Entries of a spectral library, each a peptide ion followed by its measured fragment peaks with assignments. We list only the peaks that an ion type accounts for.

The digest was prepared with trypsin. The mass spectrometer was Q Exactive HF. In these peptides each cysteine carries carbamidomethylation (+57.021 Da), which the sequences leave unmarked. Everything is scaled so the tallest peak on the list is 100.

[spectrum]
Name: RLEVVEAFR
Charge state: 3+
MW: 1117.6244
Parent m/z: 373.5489
# m/z  Intensität  Zuordnung
84.04  16  imm(E-H2O)
86.10  100  imm(L/I)
102.06  21  imm(E)
112.09  6  imm(R-NH3)
120.08  51  imm(F)
157.11  4  y1-H2O
158.09  12  y1-NH3
175.12  46  y1
191.12  6  b3-H2O^2
201.09  3  internal EA
201.12  12  internal EV-CO
215.14  13  internal LE-CO
219.11  4  internal AF
229.12  5  internal EV
243.13  14  internal LE
270.19  9  b2
305.16  18  y2-NH3
322.19  18  y2
371.24  13  a3
393.22  30  y3
399.23  78  b3
470.31  28  a4
498.30  50  b4
522.27  45  y4
569.38  9  a5
597.37  9  b5
621.33  8  y5
Confidence: confident

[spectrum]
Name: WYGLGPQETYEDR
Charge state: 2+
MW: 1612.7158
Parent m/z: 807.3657
# m/z  Intensität  Zuordnung
136.08  68  imm(Y)
143.12  18  internal GL-CO
158.09  16  y1-NH3
159.09  60  imm(W)
171.11  15  internal GL
175.12  91  y1
226.12  15  internal PQ
290.15  19  y2
322.15  75  a2
350.15  19  b2
407.17  51  b3
519.23  17  y8^2
582.25  15  y4
683.30  25  y5
812.33  26  y6
1037.45  43  y8
1094.47  100  y9
1207.56  15  y10
1264.57  68  y11
1427.64  23  y12
Confidence: confident